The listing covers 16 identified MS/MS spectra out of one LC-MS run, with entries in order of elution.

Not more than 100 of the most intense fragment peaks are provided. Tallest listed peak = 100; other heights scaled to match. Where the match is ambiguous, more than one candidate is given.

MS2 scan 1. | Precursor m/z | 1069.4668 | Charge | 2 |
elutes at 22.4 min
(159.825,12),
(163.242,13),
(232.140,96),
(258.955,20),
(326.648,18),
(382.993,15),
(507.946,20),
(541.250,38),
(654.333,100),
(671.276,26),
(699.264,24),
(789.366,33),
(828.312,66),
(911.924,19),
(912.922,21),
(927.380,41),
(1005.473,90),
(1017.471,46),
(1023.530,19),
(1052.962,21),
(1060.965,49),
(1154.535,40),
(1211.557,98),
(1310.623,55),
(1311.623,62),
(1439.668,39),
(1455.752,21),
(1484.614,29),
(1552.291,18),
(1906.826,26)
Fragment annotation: 232.140: y2, 541.250: y5, 654.333: y6, 671.276: a8, 699.264: b8, 828.312: b9, 927.380: b10, 1017.471: y9, 1060.965: p-NH3^2+, 1154.535: y10, 1211.557: y11, 1310.623: y12, 1311.623: y12 isotope, 1439.668: y13, 1484.614: b15
Peptide: SGGDASSHEVGHTFDLGHDGR [90%]

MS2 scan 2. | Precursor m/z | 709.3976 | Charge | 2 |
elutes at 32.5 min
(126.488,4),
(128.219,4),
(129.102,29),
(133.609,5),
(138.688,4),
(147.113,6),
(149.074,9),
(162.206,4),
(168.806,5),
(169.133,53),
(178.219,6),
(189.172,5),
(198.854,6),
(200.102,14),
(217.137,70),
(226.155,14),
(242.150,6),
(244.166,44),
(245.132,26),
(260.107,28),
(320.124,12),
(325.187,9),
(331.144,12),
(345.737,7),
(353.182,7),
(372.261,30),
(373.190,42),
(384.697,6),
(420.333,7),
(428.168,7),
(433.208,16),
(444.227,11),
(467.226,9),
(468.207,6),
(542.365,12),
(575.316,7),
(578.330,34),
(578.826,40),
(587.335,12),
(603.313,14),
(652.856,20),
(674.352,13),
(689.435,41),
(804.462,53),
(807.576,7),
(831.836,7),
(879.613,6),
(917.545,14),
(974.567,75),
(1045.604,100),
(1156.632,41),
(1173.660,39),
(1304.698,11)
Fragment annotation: 129.102: y1-H2O, 147.113: y1, 200.102: internal QA, 217.137: a2, 226.155: y2-H2O, 242.150: internal AGI, 244.166: y2, 245.132: b2, 260.107: internal MQ, 320.124: internal DFG, 331.144: internal MQA, 372.261: y3, 373.190: b3, 433.208: internal GIDF, 444.227: b4, 542.365: y5, 578.330: y11-H2O^2+, 578.826: y11-NH3^2+, 587.335: y11^2+, 652.856: y12^2+, 689.435: y6, 804.462: y7, 917.545: y8, 974.567: y9, 1045.604: y10, 1173.660: y11, 1304.698: y12
Peptide: IMQAGIDFGLKPK [99%]

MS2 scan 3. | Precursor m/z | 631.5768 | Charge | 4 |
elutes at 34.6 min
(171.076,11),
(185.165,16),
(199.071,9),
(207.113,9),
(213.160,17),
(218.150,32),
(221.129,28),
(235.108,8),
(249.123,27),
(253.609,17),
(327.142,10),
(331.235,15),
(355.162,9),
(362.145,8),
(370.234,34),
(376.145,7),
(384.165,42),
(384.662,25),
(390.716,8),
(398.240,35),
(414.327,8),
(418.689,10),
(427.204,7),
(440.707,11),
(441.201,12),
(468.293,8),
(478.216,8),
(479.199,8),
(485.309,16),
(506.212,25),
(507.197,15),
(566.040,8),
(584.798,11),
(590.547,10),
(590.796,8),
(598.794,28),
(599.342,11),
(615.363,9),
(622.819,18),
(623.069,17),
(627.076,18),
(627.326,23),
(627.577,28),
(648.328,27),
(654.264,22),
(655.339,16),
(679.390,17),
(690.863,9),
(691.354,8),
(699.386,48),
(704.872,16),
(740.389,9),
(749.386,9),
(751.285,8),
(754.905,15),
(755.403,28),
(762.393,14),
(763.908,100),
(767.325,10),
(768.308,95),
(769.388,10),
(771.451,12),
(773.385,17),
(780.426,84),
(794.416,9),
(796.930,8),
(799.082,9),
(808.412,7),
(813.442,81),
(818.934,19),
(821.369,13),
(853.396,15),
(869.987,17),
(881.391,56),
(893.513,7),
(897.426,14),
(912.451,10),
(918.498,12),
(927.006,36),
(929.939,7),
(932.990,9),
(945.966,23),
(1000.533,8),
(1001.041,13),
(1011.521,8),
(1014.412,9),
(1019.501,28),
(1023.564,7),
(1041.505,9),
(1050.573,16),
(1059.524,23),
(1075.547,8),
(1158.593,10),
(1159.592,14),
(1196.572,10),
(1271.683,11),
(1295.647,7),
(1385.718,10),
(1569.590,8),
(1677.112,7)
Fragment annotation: 185.165: internal IV-CO, 199.071: b2-NH3, 213.160: internal IV, 218.150: y2, 253.609: b5-H2O^2+, 327.142: b6-H2O^2+, 331.235: y3, 384.165: b7-H2O^2+, 440.707: b8-H2O^2+, 441.201: b8-NH3^2+, 468.293: y4, 506.212: b5-H2O, 507.197: b5-NH3, 615.363: y5, 627.076: p-H2O^4+, 627.326: p-NH3^4+, 627.577: p-NH3^4+ isotope, 654.264: b6-NH3, 699.386: y12^2+, 754.905: y13-H2O^2+, 755.403: y13-H2O^2+ isotope, 763.908: y13^2+, 767.325: b7-H2O, 768.308: b7-NH3, 769.388: b20^3+, 771.451: y7, 799.082: y21^3+, 813.442: y14^2+, 869.987: y15^2+, 881.391: b8-NH3, 918.498: y16-NH3^2+, 927.006: y16^2+, 945.966: b17-H2O^2+, 1000.533: y17^2+, 1001.041: y17^2+ isotope, 1019.501: b18-H2O^2+
Peptide: QSGNHFNIVENQLRDGVFHIAK [99%]

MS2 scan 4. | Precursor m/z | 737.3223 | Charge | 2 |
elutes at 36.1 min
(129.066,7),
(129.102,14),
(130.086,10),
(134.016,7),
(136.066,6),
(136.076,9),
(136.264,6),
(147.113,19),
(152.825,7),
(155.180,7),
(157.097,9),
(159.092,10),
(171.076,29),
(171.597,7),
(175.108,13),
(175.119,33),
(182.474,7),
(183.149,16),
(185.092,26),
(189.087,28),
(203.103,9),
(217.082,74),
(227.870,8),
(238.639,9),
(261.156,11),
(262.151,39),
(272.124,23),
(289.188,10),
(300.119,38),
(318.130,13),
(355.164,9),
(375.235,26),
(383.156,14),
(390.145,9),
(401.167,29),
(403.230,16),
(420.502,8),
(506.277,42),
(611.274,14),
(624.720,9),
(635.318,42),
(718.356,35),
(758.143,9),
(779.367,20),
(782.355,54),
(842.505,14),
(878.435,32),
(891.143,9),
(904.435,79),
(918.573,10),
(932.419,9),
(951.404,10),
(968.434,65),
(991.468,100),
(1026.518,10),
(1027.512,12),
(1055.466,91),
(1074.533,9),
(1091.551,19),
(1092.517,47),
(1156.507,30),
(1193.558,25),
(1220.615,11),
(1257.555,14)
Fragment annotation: 159.092: imm W, 175.108: internal TT-CO, 175.119: y1, 185.092: internal TT-H2O, 189.087: a2, 203.103: internal TT, 217.082: b2, 262.151: y2, 300.119: b3-H2O, 318.130: b3, 375.235: y3, 401.167: b4-H2O, 506.277: y4, 635.318: y5, 718.356: y6-CH4SO, 782.355: y6, 904.435: y7-CH4SO, 951.404: y7-NH3, 968.434: y7, 991.468: y8-CH4SO, 1055.466: y8, 1092.517: y9-CH4SO, 1156.507: y9, 1193.558: y10-CH4SO, 1257.555: y10
Peptide: TDTTSWM(+15.99)EMISR [99%]
Likely interfering peptide: LGEHNIDVLEGNEQFINAAK (3+), giving 147.113: y1, 289.188: y3, 403.230: y4, 779.367: b7, 878.435: b8, 1091.551: y10

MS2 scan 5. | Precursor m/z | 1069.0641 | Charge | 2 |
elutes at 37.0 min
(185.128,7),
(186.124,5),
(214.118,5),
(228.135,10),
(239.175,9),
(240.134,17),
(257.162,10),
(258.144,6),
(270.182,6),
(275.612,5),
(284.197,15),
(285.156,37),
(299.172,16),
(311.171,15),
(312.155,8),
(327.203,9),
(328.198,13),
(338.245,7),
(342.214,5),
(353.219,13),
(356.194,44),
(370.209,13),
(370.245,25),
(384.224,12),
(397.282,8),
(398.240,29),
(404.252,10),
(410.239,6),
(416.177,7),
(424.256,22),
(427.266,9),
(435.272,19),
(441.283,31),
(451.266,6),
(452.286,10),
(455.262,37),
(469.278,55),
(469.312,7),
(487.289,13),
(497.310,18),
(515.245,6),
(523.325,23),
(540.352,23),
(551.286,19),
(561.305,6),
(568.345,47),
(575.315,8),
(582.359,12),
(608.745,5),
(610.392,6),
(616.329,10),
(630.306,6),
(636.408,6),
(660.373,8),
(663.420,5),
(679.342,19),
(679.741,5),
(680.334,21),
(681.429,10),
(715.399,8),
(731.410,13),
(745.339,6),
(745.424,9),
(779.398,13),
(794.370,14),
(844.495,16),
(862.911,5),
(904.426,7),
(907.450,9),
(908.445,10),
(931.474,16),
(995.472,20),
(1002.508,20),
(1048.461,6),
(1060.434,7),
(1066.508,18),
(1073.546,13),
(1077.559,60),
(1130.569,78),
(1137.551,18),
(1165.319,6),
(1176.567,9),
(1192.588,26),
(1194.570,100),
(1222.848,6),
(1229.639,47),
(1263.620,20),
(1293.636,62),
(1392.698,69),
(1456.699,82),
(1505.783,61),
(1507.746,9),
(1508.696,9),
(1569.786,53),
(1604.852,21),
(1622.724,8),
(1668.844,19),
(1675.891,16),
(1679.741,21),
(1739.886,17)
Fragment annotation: 185.128: b2, 214.118: internal GGV, 228.135: internal GVA, 258.144: y2-H2O, 270.182: internal VAV, 284.197: internal AVL, 285.156: internal AGGV, 299.172: b4, 327.203: internal GVAV, 370.245: a5, 398.240: b5, 404.252: y3, 441.283: a6, 451.266: b6-H2O, 469.278: b6, 487.289: y4-CH4SO, 540.352: a7, 551.286: y4, 568.345: b7, 616.329: y5-CH4SO, 663.420: b8-H2O, 680.334: y5, 681.429: b8, 715.399: y6-CH4SO, 779.398: y6, 844.495: b9, 908.445: y7, 931.474: y8-CH4SO, 995.472: y8, 1002.508: y9-CH4SO, 1066.508: y9, 1073.546: y10-CH4SO, 1130.569: y11-CH4SO, 1137.551: y10, 1176.567: y11-H2O, 1194.570: y11, 1229.639: y12-CH4SO, 1293.636: y12, 1392.698: y13-CH4SO, 1456.699: y13, 1505.783: y14-CH4SO, 1569.786: y14, 1604.852: y15-CH4SO, 1668.844: y15, 1675.891: y16-CH4SO, 1739.886: y16
Peptide: LAGGVAVLYVGAASEVEM(+15.99)KEK [99%]
Likely interfering peptide: LSEKGDDEANGIIDEDFLR (2+), giving 435.272: y3, 630.306: b6, 679.342: y5, 745.339: b7, 794.370: y6, 907.450: y7, 1077.559: y9

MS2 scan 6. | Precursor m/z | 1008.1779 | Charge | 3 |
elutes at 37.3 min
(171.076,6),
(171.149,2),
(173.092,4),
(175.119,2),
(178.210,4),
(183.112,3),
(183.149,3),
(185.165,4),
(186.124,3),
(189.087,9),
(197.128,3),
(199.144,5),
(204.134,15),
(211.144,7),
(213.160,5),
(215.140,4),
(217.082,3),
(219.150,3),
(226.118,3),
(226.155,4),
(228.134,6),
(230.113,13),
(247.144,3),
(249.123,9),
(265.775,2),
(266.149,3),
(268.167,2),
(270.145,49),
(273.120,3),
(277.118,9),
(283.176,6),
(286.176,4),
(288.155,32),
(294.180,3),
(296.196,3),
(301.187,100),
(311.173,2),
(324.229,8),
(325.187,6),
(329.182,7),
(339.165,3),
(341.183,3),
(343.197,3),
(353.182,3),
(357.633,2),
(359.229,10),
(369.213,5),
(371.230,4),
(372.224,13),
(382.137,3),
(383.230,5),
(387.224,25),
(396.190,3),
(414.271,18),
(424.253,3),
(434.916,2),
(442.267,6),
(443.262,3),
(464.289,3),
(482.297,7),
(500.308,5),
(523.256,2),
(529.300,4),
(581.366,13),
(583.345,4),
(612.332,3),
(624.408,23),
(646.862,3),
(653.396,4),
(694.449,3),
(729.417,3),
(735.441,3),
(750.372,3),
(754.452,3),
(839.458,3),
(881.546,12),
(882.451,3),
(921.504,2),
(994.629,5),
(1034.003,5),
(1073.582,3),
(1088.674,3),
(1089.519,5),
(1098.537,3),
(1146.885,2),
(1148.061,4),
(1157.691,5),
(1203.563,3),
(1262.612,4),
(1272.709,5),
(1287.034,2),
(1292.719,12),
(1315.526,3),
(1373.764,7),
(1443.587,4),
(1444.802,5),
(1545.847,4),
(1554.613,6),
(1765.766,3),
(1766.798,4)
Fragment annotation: 171.076: b2-H2O, 171.149: internal VV-CO, 173.092: internal TA, 183.149: internal PI-CO, 185.165: internal VI-CO, 186.124: y2-H2O, 189.087: b2, 197.128: internal IT-H2O, 199.144: internal VV, 204.134: y2, 211.144: internal PI, 213.160: internal VI, 215.140: internal IT, 217.082: internal TD, 228.134: internal QV, 230.113: internal TQ, 268.167: internal LPG, 270.145: b3-H2O, 273.120: internal QGS, 283.176: y3-H2O, 286.176: internal SVV, 288.155: b3, 301.187: y3, 311.173: internal TQV-H2O, 324.229: internal PIL, 325.187: internal ITQ-H2O, 329.182: internal TQV, 343.197: internal ITQ, 359.229: a4, 369.213: b4-H2O, 371.230: internal IKE, 387.224: b4, 414.271: y4, 442.267: internal VITQ, 482.297: b5-H2O, 500.308: b5, 583.345: b6-H2O, 624.408: y6, 729.417: b7, 735.441: y7-H2O, 881.546: y8, 994.629: y9, 1034.003: y19^2+, 1089.519: y20-NH3^2+, 1157.691: y10, 1272.709: y11, 1373.764: y12, 1444.802: y13, 1545.847: y14
Peptide: TSVVITQVQGSC(+57.02)GC(+57.02)TATDYIKEPILPGK [99%]

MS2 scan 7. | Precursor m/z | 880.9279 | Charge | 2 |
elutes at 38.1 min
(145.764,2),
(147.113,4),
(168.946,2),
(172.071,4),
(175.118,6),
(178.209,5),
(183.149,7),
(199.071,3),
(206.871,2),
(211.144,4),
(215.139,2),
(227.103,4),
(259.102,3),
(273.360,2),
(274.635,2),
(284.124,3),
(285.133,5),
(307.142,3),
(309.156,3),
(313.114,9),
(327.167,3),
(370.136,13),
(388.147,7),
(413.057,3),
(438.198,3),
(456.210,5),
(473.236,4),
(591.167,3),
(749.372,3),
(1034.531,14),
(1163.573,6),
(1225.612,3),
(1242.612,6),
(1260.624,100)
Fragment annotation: 172.071: internal NG, 175.118: y1, 183.149: internal LP-CO, 199.071: b2-H2O, 211.144: internal LP, 227.103: internal PE, 259.102: internal SNG, 284.124: internal PEG, 313.114: b3-H2O, 370.136: b4-H2O, 388.147: b4, 1034.531: y8, 1163.573: y9, 1242.612: y10-H2O, 1260.624: y10
Peptide: ESNGLPEGTYYYIVR [90%]

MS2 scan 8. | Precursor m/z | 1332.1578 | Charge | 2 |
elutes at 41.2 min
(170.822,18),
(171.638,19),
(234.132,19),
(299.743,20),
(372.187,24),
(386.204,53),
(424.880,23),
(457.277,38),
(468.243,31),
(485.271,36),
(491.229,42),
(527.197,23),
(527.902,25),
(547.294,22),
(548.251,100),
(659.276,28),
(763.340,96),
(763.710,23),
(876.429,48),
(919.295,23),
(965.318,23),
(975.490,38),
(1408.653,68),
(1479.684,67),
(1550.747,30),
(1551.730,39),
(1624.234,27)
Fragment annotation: 372.187: b4, 386.204: internal TGNI, 457.277: a5, 468.243: b5-NH3, 485.271: b5, 491.229: y4, 548.251: y5, 659.276: y6-NH3, 763.340: y7, 876.429: y8, 975.490: y9, 1408.653: y13, 1479.684: y14
Peptide: VTGNIVNSASGLAAGNFDVLSQGPSC(+57.02)K [90%]

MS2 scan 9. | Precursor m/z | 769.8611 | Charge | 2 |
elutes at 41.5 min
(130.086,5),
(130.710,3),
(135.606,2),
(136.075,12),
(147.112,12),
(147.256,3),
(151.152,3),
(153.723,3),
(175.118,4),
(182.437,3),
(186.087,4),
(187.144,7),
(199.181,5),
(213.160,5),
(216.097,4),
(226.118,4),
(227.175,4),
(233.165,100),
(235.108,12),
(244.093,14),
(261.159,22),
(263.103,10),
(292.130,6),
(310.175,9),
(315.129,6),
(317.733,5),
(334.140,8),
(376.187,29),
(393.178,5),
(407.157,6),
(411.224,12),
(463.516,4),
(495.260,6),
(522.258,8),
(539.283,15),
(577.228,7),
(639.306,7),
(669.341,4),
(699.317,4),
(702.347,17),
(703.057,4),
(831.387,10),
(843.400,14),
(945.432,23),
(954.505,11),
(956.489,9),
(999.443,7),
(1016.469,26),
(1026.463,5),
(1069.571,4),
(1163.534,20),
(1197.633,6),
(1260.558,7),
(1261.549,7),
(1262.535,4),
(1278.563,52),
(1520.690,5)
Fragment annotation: 130.086: y1-NH3, 136.075: imm Y, 147.112: y1, 186.087: internal AN, 216.097: internal NE-CO, 233.165: a2, 235.108: internal DF-CO, 244.093: internal NE, 261.159: b2, 263.103: internal DF, 292.130: internal YQ, 310.175: y2, 315.129: internal ANE, 334.140: internal DFA, 376.187: b3, 393.178: internal YQT, 407.157: internal NEY, 411.224: y3, 522.258: y4-NH3, 539.283: y4, 702.347: y5, 831.387: y6, 945.432: y7, 999.443: y8-NH3, 1016.469: y8, 1163.534: y9, 1260.558: y10-H2O, 1261.549: y10-NH3, 1278.563: y10
Peptide: FIDFANEYQTYK [99%]

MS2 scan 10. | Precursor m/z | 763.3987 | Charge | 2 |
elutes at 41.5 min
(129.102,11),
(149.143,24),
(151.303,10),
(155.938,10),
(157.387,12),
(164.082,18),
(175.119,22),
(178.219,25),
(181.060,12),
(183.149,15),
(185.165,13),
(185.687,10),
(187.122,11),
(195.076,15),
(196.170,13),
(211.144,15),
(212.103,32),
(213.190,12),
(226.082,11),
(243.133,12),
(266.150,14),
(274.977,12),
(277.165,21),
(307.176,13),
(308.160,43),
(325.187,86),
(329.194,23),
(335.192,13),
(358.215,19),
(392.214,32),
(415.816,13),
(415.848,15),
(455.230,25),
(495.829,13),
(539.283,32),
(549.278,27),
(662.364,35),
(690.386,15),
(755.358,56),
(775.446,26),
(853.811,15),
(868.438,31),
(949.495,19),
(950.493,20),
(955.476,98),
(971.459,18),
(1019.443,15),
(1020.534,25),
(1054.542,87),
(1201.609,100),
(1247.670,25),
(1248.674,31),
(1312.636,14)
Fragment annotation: 129.102: y1-H2O, 183.149: internal PL-CO, 195.076: b2-NH3, 211.144: internal PL, 212.103: b2, 307.176: b3-H2O, 308.160: b3-NH3, 325.187: b3, 335.192: y3, 358.215: internal PLF, 392.214: y4, 455.230: b4-NH3, 539.283: y5, 755.358: y7, 868.438: y8, 955.476: y9, 1054.542: y10, 1201.609: y11
Peptide: NPLFVSISEFGSTK [99%]

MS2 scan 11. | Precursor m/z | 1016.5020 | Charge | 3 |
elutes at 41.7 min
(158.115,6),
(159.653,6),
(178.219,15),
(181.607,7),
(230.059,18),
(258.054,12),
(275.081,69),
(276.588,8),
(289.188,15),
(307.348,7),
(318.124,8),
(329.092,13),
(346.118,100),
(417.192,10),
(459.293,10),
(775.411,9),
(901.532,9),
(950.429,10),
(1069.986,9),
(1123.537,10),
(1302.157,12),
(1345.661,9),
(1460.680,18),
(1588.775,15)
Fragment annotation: 258.054: b2-NH3, 275.081: b2, 289.188: y3, 318.124: a3, 329.092: b3-NH3, 346.118: b3, 459.293: y5, 775.411: y8, 1302.157: y25^2+, 1345.661: y13, 1460.680: y14, 1588.775: y15
Peptide: C(+57.02)NAVGPGYIETALLKDNLNNDAMNAVAAK [90%]

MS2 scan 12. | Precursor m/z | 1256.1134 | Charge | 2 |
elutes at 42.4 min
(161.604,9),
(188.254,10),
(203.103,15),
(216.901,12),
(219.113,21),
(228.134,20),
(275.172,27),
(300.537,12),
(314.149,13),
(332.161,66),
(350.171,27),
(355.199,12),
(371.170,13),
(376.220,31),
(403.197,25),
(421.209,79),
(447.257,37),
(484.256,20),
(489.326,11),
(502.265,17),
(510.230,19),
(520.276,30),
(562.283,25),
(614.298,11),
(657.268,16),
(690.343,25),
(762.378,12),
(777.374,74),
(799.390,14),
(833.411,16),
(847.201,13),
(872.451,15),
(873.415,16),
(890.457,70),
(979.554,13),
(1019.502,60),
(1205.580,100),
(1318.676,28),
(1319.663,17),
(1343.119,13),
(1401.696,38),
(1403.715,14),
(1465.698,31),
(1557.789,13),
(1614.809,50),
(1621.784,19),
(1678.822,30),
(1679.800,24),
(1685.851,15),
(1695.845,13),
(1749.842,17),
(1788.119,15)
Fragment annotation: 203.103: b2, 219.113: internal FA, 228.134: internal VQ, 275.172: y3, 314.149: internal QNA, 332.161: b3-H2O, 350.171: b3, 371.170: internal QNAG, 376.220: y4, 403.197: b4-H2O, 421.209: b4, 447.257: y5, 502.265: b5-H2O, 520.276: b5, 562.283: y6, 690.343: y7, 762.378: b7, 777.374: y8, 833.411: b8, 872.451: y9-H2O, 873.415: b9-NH3, 890.457: y9, 1019.502: y10, 1205.580: y11, 1318.676: y12, 1401.696: y13-CH4SO, 1465.698: y13, 1557.789: y15-CH4SO, 1614.809: y16-CH4SO, 1678.822: y16, 1685.851: y17-CH4SO, 1749.842: y17
Peptide: TTFAVQNAGGVM(+15.99)IWELSQDATGAK [99%]

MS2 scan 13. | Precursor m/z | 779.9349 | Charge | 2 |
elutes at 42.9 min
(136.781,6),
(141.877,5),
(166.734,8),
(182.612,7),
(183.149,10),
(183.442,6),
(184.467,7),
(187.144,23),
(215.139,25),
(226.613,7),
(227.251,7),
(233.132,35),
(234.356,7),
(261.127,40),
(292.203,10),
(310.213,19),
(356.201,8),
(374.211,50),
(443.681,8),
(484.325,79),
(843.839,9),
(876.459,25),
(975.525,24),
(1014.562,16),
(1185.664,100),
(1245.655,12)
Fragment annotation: 233.132: a2, 261.127: b2, 310.213: b3-CH4SO, 356.201: b3-H2O, 374.211: b3, 484.325: y4, 876.459: y8, 975.525: y9, 1185.664: y11
Peptide: M(+15.99)ILPIVGYGDPVLR [90%]

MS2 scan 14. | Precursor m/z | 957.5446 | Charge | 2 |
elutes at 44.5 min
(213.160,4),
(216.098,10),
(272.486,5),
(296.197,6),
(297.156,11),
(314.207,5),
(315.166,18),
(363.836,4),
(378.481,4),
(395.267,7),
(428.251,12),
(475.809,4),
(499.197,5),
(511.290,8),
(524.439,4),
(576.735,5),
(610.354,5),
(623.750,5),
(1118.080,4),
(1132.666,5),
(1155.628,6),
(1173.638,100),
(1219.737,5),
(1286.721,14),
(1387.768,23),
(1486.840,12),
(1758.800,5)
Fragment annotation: 213.160: internal VL, 216.098: b2, 296.197: internal TVL-H2O, 297.156: b3-H2O, 314.207: internal TVL, 315.166: b3, 428.251: b4, 610.354: b6-H2O, 1173.638: y11, 1286.721: y12, 1387.768: y13, 1486.840: y14
Peptide: NTVLVTIPVYNIGGALNR [90%]

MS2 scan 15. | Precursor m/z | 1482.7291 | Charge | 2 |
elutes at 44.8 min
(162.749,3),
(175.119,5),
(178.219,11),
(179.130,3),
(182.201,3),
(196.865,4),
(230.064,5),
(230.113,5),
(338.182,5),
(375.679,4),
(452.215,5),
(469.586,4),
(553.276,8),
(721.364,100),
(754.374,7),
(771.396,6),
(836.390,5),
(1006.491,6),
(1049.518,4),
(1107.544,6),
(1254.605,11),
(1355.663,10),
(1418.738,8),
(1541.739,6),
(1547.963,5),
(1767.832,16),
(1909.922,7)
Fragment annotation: 175.119: y1, 230.113: internal TQ, 338.182: y2, 553.276: y4, 721.364: y6, 754.374: b8-NH3, 771.396: b8, 836.390: y7, 1006.491: y9, 1107.544: y10, 1254.605: y11, 1355.663: y12, 1541.739: y13, 1767.832: y15, 1909.922: y17
Peptide: GTTQVGNIQGVAAPEWTFTGLDPATNYR [90%]

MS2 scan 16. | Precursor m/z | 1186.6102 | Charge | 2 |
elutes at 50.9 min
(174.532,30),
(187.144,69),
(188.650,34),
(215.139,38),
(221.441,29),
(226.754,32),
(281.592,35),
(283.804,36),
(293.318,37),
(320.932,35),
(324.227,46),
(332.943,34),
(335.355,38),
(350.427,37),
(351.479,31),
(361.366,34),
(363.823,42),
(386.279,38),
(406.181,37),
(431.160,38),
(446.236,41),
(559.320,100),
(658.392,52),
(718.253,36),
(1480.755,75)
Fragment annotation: 187.144: a2, 215.139: b2, 446.236: y4, 559.320: y5, 658.392: y6, 1480.755: y13
Peptide: TIINTYSVSC(+57.02)YALDIVLANNK [90%]

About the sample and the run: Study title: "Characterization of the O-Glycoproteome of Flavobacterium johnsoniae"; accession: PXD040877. Organism: Flavobacterium johnsoniae UW101. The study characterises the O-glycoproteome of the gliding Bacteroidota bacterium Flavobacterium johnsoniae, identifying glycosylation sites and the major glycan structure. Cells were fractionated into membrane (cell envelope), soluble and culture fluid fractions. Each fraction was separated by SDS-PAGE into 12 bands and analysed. Recorded for this sample: strain: UW101; extract: SDS-PAGE gel bands, trypsin digest. Digestion of the proteins employed trypsin. The instrument was Orbitrap Fusion Lumos.